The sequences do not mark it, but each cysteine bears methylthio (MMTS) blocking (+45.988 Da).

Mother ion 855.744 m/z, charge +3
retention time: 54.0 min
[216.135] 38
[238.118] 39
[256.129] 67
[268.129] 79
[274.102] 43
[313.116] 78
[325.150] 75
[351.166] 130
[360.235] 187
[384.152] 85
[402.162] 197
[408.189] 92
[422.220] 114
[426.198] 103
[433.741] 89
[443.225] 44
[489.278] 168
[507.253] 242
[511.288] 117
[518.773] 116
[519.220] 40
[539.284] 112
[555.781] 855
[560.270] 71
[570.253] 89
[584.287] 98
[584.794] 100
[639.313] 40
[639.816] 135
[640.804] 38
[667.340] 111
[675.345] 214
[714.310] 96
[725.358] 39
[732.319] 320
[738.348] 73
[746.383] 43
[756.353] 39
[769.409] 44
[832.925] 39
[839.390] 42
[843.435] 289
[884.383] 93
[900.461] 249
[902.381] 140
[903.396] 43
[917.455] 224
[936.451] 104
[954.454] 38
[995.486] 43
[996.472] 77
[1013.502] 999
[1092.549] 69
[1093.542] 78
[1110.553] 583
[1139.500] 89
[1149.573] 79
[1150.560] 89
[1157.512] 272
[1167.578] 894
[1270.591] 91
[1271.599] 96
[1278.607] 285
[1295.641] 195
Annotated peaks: no assignments
Match: unknown
Measured neutral mass: 2564.210 Da

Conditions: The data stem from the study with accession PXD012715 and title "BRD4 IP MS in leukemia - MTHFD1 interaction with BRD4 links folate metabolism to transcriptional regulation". The sample is from Homo sapiens. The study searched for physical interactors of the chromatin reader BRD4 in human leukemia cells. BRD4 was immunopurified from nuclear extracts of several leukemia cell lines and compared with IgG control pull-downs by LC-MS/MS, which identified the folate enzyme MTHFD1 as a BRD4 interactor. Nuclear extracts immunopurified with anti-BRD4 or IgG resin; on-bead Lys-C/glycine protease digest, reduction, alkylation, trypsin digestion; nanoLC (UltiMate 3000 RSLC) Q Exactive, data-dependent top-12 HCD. Conditions of this sample: material: nuclear extract of leukemia cells; treatment: IgG control pull-down; extract: BRD4 immunopurification, on-bead digest. Proteins were proteolysed with trypsin. For these measurements the instrument was Q Exactive and fragmentation was done by HCD.